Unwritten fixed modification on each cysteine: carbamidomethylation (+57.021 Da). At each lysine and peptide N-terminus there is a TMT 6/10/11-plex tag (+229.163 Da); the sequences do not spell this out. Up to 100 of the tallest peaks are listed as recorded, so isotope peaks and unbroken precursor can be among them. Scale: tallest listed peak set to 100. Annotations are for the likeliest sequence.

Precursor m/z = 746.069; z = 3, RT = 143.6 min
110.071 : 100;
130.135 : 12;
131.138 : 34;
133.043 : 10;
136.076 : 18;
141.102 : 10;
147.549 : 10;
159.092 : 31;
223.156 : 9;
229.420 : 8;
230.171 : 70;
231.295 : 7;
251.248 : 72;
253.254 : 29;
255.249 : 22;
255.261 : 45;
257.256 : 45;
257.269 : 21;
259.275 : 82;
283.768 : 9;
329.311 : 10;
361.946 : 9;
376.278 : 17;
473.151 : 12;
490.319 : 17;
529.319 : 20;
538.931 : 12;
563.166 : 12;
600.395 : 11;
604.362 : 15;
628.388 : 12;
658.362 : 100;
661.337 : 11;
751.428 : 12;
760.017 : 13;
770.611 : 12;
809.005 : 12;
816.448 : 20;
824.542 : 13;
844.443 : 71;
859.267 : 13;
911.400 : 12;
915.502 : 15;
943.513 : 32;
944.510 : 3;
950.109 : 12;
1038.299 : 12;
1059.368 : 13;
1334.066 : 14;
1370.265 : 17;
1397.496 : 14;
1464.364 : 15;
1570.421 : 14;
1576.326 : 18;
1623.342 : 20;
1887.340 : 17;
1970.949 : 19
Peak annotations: y1+ at 376.278, y2+ at 490.319, y3+ at 604.362, y4+ at 751.428, b3+ at 529.319, b4+ at 658.362, b5+ at 844.443, b6+ at 943.513, a5+ at 816.448, Imm-H at 110.071, Imm-Y at 136.076, Imm-W at 159.092, cleaved tag at 230.171, reporter at 130.135, reporter at 131.138, b6+ isotope at 944.510
Candidates:
#1 EGIEWVHIEYFNNK, probability 0.99
Bond coverage: 8 of 13; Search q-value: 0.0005; Species: Mytilus galloprovincialis; Order taken from the database: E1-I3, H7-Y10

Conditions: Source organism: Mytilus galloprovincialis. Conditions of this sample: run type: fraction series; material: hemocytes; tmt mix: 5 control and 5 Vibrio splendidus infected pools; fraction: high pH fraction 6. The digest was prepared with trypsin. Spectrometer: LTQ Orbitrap Elite.